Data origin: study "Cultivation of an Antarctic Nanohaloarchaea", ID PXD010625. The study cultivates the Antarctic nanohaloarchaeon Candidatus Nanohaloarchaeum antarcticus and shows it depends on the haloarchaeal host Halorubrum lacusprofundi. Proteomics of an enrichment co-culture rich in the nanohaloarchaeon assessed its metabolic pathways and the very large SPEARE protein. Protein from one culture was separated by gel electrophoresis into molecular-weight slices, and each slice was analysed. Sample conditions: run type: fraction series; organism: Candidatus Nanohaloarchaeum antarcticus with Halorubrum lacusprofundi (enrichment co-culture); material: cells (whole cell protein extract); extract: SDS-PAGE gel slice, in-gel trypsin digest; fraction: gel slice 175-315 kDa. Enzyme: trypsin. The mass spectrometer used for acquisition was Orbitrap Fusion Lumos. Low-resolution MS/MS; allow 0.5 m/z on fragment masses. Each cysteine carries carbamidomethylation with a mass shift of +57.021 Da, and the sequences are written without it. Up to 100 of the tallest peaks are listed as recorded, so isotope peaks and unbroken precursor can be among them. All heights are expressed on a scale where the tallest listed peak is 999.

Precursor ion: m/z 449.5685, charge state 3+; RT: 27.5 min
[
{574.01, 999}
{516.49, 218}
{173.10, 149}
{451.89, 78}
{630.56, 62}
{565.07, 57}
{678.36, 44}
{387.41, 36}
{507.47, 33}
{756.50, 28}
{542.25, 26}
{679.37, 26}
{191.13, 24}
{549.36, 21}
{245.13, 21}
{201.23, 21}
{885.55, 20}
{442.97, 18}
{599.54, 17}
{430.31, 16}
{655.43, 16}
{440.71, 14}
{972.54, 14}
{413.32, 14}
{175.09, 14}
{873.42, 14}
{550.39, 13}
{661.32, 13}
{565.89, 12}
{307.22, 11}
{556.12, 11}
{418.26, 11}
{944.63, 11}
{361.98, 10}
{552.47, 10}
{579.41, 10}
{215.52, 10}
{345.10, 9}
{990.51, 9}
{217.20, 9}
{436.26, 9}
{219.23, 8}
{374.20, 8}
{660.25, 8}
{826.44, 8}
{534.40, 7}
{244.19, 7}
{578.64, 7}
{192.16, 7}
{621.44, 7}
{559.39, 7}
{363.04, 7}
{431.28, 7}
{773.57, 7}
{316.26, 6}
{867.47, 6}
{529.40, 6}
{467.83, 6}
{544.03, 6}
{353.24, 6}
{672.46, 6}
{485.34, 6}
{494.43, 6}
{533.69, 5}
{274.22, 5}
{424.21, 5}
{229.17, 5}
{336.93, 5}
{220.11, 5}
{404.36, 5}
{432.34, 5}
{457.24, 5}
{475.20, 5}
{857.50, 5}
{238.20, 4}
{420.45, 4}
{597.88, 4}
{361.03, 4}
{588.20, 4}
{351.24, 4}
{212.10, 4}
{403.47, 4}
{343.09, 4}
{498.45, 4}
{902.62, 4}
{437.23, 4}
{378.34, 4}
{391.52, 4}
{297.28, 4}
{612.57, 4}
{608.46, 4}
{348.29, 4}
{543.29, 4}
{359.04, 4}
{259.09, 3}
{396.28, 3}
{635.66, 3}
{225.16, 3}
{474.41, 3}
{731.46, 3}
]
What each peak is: {"387.41": "y6^2", "574.01": "y9^2 +EED", "630.56": "y10^2 +L", "201.23": "b2 +SL", "542.25": "y4-17", "756.50": "y6-17", "173.10": "a2", "543.29": "y4-17 13C"}
Interpretation: SLEEDTLERVR
Assignment confidence: 0.98
Mods: none
Elemental formula: C55H95N17O22
Monoisotopic mass: 1345.6838 Da
Error: -0.1 ppm
Measured neutral mass: 1345.684 Da